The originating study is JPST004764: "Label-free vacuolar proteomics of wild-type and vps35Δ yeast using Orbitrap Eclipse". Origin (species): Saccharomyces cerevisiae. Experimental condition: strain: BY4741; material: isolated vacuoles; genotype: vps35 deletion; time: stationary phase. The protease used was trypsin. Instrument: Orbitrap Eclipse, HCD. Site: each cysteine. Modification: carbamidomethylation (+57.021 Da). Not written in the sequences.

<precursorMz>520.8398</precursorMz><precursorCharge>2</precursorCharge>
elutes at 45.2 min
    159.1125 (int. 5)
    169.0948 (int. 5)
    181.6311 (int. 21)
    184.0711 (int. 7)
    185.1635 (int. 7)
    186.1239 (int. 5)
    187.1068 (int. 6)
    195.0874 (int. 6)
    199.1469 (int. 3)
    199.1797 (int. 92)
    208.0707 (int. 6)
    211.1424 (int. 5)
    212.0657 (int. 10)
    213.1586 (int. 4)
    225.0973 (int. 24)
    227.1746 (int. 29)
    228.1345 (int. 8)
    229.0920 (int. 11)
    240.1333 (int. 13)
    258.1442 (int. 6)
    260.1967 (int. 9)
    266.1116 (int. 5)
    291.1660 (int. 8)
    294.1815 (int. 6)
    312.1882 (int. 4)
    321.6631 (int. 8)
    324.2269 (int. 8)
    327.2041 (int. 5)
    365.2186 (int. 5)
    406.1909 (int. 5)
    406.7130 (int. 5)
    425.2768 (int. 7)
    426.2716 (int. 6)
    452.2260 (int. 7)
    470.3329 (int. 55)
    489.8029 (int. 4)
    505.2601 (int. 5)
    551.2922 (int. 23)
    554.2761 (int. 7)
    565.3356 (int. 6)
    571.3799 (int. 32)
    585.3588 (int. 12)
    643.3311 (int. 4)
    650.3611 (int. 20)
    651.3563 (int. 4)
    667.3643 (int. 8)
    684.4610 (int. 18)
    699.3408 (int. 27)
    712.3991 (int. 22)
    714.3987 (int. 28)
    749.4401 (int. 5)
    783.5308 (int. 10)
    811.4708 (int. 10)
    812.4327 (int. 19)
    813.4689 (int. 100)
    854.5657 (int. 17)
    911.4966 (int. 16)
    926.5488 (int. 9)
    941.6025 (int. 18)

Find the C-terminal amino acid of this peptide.
Residue: lysine (K).

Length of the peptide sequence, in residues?
Its length is 10 residues.

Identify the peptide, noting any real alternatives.
VSAVIPTLLK
Estimated probability: 95%

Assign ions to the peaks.
159.1125,a2
169.0948,b2-H2O
187.1068,b2
240.1333,b3-H2O
258.1442,b3
260.1967,y2
571.3799,y5
684.4610,y6
783.5308,y7
854.5657,y8
941.6025,y9